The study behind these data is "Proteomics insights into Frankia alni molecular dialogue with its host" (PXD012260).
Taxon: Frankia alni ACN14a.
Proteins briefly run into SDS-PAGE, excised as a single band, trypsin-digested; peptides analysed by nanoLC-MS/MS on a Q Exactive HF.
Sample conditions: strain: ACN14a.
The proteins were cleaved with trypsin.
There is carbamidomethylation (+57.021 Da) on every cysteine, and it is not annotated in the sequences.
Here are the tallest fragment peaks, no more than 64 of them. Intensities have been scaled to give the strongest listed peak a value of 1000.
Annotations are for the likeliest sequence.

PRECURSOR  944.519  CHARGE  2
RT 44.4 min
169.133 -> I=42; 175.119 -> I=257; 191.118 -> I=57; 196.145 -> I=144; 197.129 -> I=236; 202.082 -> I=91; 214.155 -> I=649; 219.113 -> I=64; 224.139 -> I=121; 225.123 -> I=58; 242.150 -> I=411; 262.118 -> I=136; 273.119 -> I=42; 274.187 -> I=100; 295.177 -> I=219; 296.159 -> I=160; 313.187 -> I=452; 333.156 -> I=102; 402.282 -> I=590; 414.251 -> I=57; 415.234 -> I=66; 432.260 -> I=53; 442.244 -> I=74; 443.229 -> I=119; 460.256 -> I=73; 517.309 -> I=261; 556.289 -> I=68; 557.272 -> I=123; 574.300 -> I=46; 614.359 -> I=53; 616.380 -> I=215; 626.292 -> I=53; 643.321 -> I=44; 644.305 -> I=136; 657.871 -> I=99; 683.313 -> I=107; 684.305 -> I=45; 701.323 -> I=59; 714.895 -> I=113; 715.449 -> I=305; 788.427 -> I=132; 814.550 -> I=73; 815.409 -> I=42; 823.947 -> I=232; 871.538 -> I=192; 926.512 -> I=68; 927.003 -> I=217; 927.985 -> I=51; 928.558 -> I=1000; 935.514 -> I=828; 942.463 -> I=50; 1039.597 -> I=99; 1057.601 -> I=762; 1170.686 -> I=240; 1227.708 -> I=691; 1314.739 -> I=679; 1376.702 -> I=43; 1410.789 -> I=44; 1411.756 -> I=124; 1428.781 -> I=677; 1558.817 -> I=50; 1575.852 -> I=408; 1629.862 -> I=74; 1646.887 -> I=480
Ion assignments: y1 (175.119) | y2 (274.187) | y3 (402.282) | y4 (517.309) | y5 (616.380) | y6 (715.449) | y8 (871.538) | y9 (928.558) | y10 (1057.601) | y11 (1170.686) | y12 (1227.708) | y12^2+ (614.359) | y13 (1314.739) | y13^2+ (657.871) | y14 (1428.781) | y14^2+ (714.895) | y15 (1575.852) | y15^2+ (788.427) | y16 (1646.887) | y16^2+ (823.947) | b2 (242.150) | b3 (313.187) | b4 (460.256) | b5 (574.300) | y10-18 (1039.597) | y14-17 (1411.756) | y15-17 (1558.817) | y16-17 (1629.862) | b2-18 (224.139) | b2-17 (225.123) | b3-18 (295.177) | b3-17 (296.159) | b4-18 (442.244) | b4-17 (443.229) | b5-18 (556.289) | b5-17 (557.272) | b6-18 (643.321) | b6-17 (644.305) | b7-17 (701.323) | b9-18 (942.463) | a2 (214.155) | a4 (432.260) | precursor-18^2+ (935.514) | internal AF-28 (191.118) | internal NS (202.082) | internal AF (219.113) | internal FN (262.118) | internal AFN (333.156)
Rank 1: QIAFNSGLEGGVVVDKVR - 99%
Mods: none; Monoisotopic mass: 1887.0214 Da; Share of listed intensity explained: 90%; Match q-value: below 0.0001; Measured neutral mass: 1887.023 Da